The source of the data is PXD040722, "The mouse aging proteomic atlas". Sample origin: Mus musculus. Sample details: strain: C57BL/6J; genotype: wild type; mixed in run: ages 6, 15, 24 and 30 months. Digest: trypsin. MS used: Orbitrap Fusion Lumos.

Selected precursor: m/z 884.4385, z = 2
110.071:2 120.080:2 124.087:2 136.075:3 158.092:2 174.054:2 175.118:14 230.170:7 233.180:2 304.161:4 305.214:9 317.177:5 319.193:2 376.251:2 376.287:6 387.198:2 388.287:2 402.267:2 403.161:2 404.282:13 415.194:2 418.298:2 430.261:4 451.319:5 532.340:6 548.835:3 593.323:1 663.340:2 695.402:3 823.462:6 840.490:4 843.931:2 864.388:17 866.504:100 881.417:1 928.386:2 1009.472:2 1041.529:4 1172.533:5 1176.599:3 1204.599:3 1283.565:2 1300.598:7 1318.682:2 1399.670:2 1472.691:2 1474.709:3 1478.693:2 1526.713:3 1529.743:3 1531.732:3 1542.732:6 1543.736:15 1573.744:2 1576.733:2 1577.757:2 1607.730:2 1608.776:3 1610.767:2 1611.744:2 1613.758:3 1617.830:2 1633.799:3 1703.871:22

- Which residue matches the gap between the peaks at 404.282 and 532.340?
  The gap is 128.058, which matches glutamine (Q), residue mass 128.059.

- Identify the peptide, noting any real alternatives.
  (+304.21)-VQYQW(+31.99)YLM(+15.99)ER
Conf.: 90%
Alternative assignments: -

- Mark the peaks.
  175.12 is y1; 404.28 is b1; 305.21 is intact tag; 1300.60 is y9-CH4SO; 532.34 is b2; 376.29 is a1; 823.46 is b4; 1172.53 is y8-CH4SO; 304.16 is y2; 1041.53 is b5; 1204.60 is b6; 1176.60 is a6; 695.40 is b3; 136.08 is imm. Y; 158.09 is y1-NH3; 1576.73 is b9-NH3; 387.20 is y3-CH4SO; 1009.47 is y7-CH4SO; 928.39 is y6-NH3; 881.42 is y6-CH4SO